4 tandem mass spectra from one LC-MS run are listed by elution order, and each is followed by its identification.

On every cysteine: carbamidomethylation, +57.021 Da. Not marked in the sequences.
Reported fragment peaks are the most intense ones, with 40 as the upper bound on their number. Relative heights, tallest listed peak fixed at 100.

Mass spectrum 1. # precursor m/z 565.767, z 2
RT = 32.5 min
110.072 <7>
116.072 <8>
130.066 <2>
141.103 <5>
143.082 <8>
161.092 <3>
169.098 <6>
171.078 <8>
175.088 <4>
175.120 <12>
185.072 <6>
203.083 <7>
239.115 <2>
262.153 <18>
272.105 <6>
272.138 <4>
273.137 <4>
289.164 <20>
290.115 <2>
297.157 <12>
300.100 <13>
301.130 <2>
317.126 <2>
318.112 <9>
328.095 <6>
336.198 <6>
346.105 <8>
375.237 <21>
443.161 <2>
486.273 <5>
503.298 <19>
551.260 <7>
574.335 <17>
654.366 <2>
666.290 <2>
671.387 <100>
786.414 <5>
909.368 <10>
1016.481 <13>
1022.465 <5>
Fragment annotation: 141.10 -> internal-PA-CO; 169.10 -> internal-PA; 175.12 -> y(1); 262.15 -> y(2); 297.16 -> internal-PAQ; 317.13 -> a(2); 328.10 -> b(2)-NH3; 336.20 -> y(6)++; 375.24 -> y(3); 486.27 -> y(4)-NH3; 503.30 -> y(4); 574.34 -> y(5); 654.37 -> y(6)-NH3; 671.39 -> y(6); 786.41 -> y(7)
Assignment: (carb)-N(deam)WDPAQLSR
Confidence in the match: very high, 99%
Modifications: carbamylation on the N-terminus and deamidation on N1
Neutral mass: 1129.519 Da

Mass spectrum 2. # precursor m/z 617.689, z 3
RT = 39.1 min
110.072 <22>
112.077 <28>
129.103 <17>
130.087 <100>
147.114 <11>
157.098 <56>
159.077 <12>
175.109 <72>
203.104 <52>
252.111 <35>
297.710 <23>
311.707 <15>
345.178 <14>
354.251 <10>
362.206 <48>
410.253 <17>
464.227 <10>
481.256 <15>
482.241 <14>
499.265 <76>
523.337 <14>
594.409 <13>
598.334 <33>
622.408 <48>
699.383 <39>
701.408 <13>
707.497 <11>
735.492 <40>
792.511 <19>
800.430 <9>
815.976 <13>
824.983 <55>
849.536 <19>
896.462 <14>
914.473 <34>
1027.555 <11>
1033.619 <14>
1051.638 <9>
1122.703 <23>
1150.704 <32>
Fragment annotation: 110.07 -> imm H; 129.10 -> y(1)-H2O; 130.09 -> y(1)-NH3; 147.11 -> y(1); 157.10 -> internal-GV; 159.08 -> internal-GT; 175.11 -> a(2); 203.10 -> b(2); 252.11 -> internal-HN; 345.18 -> y(3)-NH3; 362.21 -> y(3); 410.25 -> internal-PGVR; 481.26 -> y(4)-H2O; 482.24 -> y(4)-NH3; 499.27 -> y(4); 523.34 -> internal-PGVRI; 598.33 -> y(5); 622.41 -> internal-PGVRIV; 699.38 -> y(6); 800.43 -> y(7); 815.98 -> y(16)-H2O++; 824.98 -> y(16)++; 896.46 -> y(9)-H2O; 914.47 -> y(9); 1027.56 -> y(10); 1033.62 -> b(11)-H2O; 1051.64 -> b(11)
Assignment: TTPGVRIVLGGTTVHNTK
Confidence in the match: very high, 99%
Modifications: none
Neutral mass: 1850.045 Da

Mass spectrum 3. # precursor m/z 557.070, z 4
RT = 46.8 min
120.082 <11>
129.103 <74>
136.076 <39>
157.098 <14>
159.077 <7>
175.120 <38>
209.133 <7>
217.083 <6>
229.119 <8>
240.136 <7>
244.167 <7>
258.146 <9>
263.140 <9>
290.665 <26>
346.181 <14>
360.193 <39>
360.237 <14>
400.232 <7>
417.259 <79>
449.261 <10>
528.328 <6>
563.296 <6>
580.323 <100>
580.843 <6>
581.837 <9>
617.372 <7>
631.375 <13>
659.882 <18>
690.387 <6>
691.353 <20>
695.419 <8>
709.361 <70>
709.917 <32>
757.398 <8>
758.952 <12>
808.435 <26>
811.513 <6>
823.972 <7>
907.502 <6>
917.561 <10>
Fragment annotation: 129.10 -> a(2); 136.08 -> imm Y; 157.10 -> b(2); 159.08 -> internal-SA; 175.12 -> y(1); 209.13 -> y(4)++; 217.08 -> internal-SE; 229.12 -> internal-VE; 240.14 -> internal-EK-H2O; 258.15 -> internal-EK; 290.67 -> y(5)++; 346.18 -> y(6)-H2O++; 360.24 -> y(3); 400.23 -> y(4)-NH3; 417.26 -> y(4); 563.30 -> y(5)-NH3; 580.32 -> y(5); 580.84 -> b(10)++; 659.88 -> b(12)++; 690.39 -> y(18)+++; 691.35 -> y(6)-H2O; 709.36 -> y(6); 758.95 -> b(14)++; 808.44 -> y(7); 907.50 -> y(8)
Assignment: GVSEKYRKLVSAVVEYGGKR
Confidence in the match: high, 90%
Modifications: none
Neutral mass: 2224.251 Da

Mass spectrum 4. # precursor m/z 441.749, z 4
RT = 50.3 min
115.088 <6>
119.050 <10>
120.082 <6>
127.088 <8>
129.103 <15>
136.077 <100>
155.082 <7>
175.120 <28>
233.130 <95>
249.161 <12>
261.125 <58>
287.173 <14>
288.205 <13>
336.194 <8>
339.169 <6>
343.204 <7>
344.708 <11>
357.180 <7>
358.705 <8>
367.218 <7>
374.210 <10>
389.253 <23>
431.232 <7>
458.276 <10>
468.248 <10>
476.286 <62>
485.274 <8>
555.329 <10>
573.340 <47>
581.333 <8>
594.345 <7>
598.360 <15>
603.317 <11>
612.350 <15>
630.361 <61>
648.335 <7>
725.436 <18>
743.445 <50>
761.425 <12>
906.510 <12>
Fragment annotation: 127.09 -> internal-GP-CO; 136.08 -> imm Y; 155.08 -> internal-GP; 175.12 -> y(1); 233.13 -> internal-YP-CO; 261.13 -> internal-YP; 287.17 -> y(5)++; 288.21 -> y(2); 339.17 -> internal-ENL-H2O; 357.18 -> internal-ENL; 374.21 -> internal-LYP; 389.25 -> y(3); 431.23 -> internal-PYLG; 458.28 -> y(4)-H2O; 468.25 -> b(4)-NH3; 476.29 -> y(4); 485.27 -> b(4); 555.33 -> y(5)-H2O; 573.34 -> y(5); 581.33 -> b(5)-NH3; 598.36 -> b(5); 612.35 -> y(6)-H2O; 630.36 -> y(6); 725.44 -> y(7)-H2O; 743.45 -> y(7); 761.43 -> b(6); 906.51 -> y(8)
Assignment: LKENLYPYLGPSTLR
Confidence in the match: very high, 99%
Modifications: none
Neutral mass: 1762.967 Da

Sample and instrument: The specimen is from Homo sapiens. The proteins had been digested by trypsin. Fragmentation technique: HCD.